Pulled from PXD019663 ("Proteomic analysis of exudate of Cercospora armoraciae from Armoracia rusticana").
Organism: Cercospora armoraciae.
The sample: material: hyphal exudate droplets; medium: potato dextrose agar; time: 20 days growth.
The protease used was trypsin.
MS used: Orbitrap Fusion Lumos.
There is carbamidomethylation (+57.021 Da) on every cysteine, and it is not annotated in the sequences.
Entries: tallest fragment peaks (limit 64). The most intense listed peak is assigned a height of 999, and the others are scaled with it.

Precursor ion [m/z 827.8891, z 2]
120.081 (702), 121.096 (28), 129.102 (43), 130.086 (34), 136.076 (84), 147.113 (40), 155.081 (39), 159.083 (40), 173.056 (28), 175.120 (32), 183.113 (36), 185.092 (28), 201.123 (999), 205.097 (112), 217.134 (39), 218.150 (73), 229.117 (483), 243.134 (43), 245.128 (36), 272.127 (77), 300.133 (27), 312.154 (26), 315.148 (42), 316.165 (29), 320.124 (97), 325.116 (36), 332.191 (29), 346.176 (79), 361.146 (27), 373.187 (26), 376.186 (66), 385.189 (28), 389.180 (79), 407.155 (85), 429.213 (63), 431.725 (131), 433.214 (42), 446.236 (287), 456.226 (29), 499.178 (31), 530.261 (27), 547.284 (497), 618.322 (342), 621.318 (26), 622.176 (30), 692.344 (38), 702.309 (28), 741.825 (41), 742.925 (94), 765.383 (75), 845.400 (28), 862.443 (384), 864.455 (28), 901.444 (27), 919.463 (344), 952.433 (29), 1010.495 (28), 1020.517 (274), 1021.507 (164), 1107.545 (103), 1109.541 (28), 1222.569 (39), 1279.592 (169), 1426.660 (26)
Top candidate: DIFGN(deam)STGPFATGGNAK
Estimated probability: 0.99
PTMs: deamidation on N5
Theoretical neutral mass: 1653.7635 Da
Explained intensity: 81%
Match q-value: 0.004
Measured neutral mass: 1653.764 Da
Order not shown by the fragments: D1-I2
Assigned peaks:
| m/z | ion |
|---|---|
| 201.123 | a2 |
| 120.081 | immonium F |
| 547.284 | y6 |
| 229.117 | b2 |
| 862.443 | y9 |
| 919.463 | y10 |
| 618.322 | y7 |
| 446.236 | y5 |
| 1020.517 | y11 |
| 1279.592 | y14 |
| 431.725 | y9²⁺ |
| 205.097 | internal FG |
| 1107.545 | y12 |
| 320.124 | internal FGN(deam) |
| 407.155 | internal FGN(deam)S |
| 765.383 | y8 |
| 218.150 | y2 |
| 376.186 | b3 |
| 429.213 | y5-NH3 |
| 129.102 | y1-H2O |
| 147.113 | y1 |
| 155.081 | internal GP |
| 1222.569 | y13 |
| 217.134 | internal PF-CO |
| 245.128 | internal PF |
| 130.086 | y1-NH3 |
| 332.191 | y3 |
| 316.165 | internal PFA |
| 173.056 | internal GN(deam) |
| 530.261 | y6-NH3 |
| 300.133 | internal GGNA |
| 1426.660 | y15 |
| 373.187 | internal GPFA |